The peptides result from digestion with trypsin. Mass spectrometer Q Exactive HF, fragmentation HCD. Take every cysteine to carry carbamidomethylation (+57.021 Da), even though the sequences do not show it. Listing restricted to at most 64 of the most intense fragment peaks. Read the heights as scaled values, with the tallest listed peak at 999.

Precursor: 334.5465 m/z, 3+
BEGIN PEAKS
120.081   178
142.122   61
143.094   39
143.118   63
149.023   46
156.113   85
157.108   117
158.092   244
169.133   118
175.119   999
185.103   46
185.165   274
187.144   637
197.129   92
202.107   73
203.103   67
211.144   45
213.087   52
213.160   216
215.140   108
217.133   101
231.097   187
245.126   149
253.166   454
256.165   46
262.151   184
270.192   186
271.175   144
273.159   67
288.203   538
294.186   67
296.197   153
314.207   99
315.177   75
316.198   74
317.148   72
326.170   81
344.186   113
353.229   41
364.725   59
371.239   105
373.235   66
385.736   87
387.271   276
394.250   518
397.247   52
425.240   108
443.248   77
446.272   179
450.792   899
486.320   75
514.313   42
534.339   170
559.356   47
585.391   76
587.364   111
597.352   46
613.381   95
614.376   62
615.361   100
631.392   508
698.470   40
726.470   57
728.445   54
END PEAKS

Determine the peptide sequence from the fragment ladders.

The precursor m/z of 334.5465 at charge 3+ translates to a neutral mass of 1000.618 Da.

y ladder from the C-terminus, baseline water + proton = 19.018:
y1 175.119: +156.101 = R
y2 288.203: +113.084 = L/I
y3 387.271: +99.068 = V
y4 534.339: +147.068 = F
y5 631.392: +97.053 = P
How far from the last y ion to MH+? 370.23 = an unassigned stretch

Take a proton (1.007) as the start and read the b series from the N-terminus:
b2 215.140: +214.133 = perhaps L/I + T (order unknown)
b3 371.239: +156.099 = R
b5 615.361: +244.122 = perhaps F + P, or L/I + M (order unknown)
Remaining mass between the last b ion and MH+ - H2O: 368.25 = an unassigned stretch

Combined: <214.133>RPFVLR. These steps give only the mass of each gap. Any L could be I.

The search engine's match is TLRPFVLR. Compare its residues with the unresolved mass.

214.133: TL, 214.132 by calculation
Its calculated mass is 1000.618 Da, and the precursor gives 1000.618.

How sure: 99%
Peak annotations: {"175.119": "y1+", "288.203": "y2+", "387.271": "y3+", "534.339": "y4+", "631.392": "y5+", "316.198": "y5++", "394.250": "y6++", "450.792": "y7++", "215.140": "b2+", "371.239": "b3+", "615.361": "b5+", "157.108": "y1-H2O+", "158.092": "y1-NH3+", "270.192": "y2-H2O+", "271.175": "y2-NH3+", "385.736": "y6-NH3++", "197.129": "b2-H2O+", "353.229": "b3-H2O+", "597.352": "b5-H2O+", "187.144": "a2+", "587.364": "a5+", "217.133": "internal PF-CO", "245.126": "internal PF", "514.313": "internal LRPF", "120.081": "imm. F"}
Probable co-eluting peptide: VLTEIIASR, charge 3, m/z 334.54; its peaks: b2+ 213.160, y2+ 262.151, b3+ 314.207, b4+ 443.248, y4+ 446.272, y5+ 559.356